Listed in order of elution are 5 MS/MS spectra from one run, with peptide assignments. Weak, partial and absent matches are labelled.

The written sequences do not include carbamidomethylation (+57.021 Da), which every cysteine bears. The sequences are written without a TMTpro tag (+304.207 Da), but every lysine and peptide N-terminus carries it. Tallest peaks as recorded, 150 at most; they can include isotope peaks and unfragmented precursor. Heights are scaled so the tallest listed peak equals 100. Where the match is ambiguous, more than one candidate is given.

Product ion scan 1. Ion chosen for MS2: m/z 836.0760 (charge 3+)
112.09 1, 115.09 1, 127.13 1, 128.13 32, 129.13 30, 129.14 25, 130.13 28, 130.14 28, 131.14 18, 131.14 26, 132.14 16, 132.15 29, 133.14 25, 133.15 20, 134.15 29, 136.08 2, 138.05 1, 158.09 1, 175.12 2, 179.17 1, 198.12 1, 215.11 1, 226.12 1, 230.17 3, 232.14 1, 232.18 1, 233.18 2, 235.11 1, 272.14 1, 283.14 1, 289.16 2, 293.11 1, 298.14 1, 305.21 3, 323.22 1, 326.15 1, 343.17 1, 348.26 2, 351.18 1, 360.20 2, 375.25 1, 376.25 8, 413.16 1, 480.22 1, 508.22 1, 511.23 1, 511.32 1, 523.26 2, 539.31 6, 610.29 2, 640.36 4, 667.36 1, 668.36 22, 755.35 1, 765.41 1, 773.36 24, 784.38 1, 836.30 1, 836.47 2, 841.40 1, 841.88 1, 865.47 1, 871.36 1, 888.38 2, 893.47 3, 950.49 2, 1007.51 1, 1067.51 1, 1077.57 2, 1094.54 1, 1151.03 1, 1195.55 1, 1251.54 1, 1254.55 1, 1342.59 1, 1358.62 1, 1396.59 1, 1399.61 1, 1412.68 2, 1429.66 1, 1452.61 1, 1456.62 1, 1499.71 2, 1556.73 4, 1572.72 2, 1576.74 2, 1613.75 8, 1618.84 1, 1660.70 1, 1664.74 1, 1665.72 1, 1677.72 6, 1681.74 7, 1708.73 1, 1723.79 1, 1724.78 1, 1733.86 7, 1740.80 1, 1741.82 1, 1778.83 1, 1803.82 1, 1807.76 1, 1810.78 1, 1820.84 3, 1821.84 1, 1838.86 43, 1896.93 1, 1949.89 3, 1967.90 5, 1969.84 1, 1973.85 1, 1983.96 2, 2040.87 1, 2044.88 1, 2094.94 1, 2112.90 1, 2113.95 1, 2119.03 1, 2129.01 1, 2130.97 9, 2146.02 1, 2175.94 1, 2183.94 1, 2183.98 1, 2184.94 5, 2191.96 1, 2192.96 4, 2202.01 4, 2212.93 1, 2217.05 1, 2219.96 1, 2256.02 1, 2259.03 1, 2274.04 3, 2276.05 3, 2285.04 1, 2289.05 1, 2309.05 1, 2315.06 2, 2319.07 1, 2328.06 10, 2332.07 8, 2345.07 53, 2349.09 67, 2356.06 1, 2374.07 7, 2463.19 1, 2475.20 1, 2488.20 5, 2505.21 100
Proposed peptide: no peptide assigned

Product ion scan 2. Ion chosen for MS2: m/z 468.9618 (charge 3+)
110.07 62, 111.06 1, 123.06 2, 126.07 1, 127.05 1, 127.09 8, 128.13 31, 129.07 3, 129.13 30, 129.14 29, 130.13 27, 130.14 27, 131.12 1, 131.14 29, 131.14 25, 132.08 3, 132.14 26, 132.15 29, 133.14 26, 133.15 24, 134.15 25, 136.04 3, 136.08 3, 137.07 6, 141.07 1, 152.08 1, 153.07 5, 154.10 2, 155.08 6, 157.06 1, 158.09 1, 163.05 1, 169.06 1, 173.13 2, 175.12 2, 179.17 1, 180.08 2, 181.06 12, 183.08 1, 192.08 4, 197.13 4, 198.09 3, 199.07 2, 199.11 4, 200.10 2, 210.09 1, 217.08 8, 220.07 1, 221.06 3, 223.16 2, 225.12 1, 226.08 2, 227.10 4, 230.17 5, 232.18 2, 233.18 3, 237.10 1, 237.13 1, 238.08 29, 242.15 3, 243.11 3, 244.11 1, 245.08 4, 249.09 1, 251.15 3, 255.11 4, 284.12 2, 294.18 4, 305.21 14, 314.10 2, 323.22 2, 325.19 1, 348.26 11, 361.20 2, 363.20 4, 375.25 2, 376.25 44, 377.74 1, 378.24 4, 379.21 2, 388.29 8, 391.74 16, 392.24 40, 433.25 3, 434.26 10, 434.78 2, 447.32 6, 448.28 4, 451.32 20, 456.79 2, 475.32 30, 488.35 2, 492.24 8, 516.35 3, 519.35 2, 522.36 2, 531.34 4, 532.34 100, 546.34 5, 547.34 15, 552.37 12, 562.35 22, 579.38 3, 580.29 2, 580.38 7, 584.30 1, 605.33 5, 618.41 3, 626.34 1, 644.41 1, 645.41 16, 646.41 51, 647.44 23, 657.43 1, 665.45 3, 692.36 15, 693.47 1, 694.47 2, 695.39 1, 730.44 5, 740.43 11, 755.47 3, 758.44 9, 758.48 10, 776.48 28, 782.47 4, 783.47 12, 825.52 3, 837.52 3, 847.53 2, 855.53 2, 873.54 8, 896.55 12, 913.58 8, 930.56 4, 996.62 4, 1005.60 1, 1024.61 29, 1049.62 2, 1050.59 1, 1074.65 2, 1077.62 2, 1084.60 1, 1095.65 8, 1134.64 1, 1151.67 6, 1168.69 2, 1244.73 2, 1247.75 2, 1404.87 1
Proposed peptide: no reliable match

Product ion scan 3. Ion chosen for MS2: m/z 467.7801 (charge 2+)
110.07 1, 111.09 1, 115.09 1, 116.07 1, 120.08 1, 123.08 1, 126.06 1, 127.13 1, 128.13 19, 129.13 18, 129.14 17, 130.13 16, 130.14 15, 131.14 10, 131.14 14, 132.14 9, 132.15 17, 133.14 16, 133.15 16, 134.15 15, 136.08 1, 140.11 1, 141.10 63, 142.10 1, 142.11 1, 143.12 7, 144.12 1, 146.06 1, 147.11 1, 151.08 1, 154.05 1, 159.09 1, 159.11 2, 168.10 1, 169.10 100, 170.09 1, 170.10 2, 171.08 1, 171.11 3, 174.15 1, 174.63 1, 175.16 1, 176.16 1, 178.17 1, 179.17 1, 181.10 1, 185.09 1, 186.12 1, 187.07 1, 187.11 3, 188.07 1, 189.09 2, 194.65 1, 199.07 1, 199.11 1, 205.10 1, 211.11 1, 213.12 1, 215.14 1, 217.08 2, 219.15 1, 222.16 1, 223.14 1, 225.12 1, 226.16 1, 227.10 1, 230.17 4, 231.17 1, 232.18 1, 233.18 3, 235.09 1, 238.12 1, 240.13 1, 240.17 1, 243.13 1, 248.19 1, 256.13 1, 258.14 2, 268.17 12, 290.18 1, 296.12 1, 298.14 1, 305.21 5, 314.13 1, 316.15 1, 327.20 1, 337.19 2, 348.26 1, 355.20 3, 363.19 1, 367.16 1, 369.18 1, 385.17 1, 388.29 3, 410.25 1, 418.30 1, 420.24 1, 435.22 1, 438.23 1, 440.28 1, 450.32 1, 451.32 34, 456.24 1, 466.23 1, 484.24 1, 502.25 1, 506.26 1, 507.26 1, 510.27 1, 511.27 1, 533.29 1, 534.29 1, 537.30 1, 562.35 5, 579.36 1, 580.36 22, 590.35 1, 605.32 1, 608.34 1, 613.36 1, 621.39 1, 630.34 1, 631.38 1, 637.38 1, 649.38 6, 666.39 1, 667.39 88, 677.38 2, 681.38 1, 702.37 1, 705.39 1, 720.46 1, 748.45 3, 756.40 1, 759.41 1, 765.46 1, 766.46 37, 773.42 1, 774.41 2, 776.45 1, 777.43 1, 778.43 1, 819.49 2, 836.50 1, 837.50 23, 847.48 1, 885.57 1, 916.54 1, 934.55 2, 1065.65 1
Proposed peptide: TAALSAP (long shot, 25%)
Peaks accounted for: y1 = 116.07 | tag reporter = 127.13 | tag reporter = 128.13 | tag reporter = 129.13 | tag reporter = 129.14 | tag reporter = 130.13 | tag reporter = 130.14 | tag reporter = 131.14 | tag reporter = 131.14 | tag reporter = 132.14 | tag reporter = 132.15 | tag reporter = 133.14 | tag reporter = 133.15 | tag reporter = 134.15 | y2-H2O = 169.10 | y2-H2O M+1 = 170.10 | y2 = 187.11 | y3-H2O = 256.13 | intact tag = 305.21 | a5 = 720.46 | b5 = 748.45 | b6 = 819.49 | precursor = 934.55

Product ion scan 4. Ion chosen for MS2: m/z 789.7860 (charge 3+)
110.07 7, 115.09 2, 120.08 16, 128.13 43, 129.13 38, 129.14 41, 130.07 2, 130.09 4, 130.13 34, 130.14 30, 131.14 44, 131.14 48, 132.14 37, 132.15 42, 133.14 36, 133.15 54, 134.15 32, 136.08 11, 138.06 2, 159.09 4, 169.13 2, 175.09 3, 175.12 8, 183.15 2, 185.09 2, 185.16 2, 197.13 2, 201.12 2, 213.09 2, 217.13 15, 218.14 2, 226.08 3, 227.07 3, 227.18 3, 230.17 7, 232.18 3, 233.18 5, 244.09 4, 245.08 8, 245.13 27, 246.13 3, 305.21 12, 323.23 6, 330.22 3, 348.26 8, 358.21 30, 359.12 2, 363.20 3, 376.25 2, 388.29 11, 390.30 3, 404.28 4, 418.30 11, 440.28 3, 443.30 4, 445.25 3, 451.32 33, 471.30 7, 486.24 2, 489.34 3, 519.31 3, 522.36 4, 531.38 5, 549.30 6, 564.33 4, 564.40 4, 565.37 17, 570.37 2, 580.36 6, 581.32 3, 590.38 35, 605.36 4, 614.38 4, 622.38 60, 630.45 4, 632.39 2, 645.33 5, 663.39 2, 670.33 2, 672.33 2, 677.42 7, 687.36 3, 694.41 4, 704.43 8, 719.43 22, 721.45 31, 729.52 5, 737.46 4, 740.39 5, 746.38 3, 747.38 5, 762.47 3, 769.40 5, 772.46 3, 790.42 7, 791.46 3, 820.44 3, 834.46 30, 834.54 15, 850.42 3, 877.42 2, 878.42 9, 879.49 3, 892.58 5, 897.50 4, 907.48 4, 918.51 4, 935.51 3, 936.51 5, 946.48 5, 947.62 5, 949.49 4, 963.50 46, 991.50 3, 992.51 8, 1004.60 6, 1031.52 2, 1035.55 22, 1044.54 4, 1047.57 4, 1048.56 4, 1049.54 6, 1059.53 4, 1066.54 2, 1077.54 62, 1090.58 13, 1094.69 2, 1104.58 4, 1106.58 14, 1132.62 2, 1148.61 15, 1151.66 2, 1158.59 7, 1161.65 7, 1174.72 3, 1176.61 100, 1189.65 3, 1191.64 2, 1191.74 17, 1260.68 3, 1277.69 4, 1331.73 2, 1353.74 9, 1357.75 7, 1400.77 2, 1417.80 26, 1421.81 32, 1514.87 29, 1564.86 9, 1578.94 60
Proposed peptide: unknown

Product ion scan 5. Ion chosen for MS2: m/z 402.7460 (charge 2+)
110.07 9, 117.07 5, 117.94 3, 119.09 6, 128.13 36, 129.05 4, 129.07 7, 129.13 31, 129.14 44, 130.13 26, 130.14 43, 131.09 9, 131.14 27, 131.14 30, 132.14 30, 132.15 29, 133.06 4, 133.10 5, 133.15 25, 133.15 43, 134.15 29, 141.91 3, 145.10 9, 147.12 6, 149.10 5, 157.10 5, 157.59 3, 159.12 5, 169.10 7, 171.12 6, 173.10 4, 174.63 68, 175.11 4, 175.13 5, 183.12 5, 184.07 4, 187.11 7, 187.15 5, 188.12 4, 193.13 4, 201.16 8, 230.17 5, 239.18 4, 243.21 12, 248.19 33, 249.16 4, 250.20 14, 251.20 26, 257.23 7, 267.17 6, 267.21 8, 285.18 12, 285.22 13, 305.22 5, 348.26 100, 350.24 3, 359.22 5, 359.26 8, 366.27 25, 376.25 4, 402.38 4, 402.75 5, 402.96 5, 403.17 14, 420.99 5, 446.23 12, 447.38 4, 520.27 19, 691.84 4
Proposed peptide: not identified

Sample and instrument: Sample source (organism): Rattus norvegicus. Digestion protease: trypsin. MS used: Q Exactive HF.